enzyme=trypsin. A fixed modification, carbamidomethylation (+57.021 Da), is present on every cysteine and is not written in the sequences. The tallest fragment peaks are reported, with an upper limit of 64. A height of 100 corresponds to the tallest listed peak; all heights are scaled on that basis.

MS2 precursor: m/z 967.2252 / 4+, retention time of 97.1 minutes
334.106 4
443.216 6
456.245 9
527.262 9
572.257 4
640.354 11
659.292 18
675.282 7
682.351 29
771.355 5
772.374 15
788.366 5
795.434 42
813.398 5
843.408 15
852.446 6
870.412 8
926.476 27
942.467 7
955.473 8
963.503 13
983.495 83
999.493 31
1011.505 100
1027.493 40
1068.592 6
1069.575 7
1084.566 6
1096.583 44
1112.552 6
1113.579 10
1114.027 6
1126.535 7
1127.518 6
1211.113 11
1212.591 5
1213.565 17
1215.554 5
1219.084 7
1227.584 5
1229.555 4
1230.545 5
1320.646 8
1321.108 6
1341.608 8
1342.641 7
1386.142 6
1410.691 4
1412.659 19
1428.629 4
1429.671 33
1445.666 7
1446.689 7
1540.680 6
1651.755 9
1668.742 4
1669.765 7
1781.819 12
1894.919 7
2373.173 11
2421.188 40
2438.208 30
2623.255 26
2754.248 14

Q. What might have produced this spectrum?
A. LARDPEIMGIMSDPVM(+15.99)QAILQQAQSDPAALSEHMR, probable, 85%; alternatively LARDPEIMGIM(+15.99)SDPVMQAILQQAQSDPAALSEHMR, outside chance, 15%
Positional isomers that this scan does not fully resolve.

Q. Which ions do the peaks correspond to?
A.
* 443.216 = y3
* 572.257 = y4
* 659.292 = y5
* 772.374 = y6
* 843.408 = y7
* 1011.505 = y9
* 1126.535 = y10
* 1213.565 = y11
* 1341.608 = y12
* 1412.659 = y13
* 1894.919 = y17
* 1219.084 = y22^2
* 682.351 = b6
* 795.434 = b7
* 926.476 = b8
* 983.495 = b9
* 1096.583 = b10
* 1429.671 = b13
* 813.398 = b15^2
* 1651.755 = y15-NH3
* 334.106 = int MSD

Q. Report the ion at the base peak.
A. Peak at m/z 1011.505, assigned y9: the last 9 residues (PAALSEHMR), charge 1+.

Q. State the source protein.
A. STI1 domain-containing protein (SMACR_01394, A0A8S8ZUE7), residues 521 to 555.

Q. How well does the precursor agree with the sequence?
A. The calculated m/z comes out at 967.2230, for an error of +2.2 ppm.

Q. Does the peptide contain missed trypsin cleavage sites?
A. 1, after R3.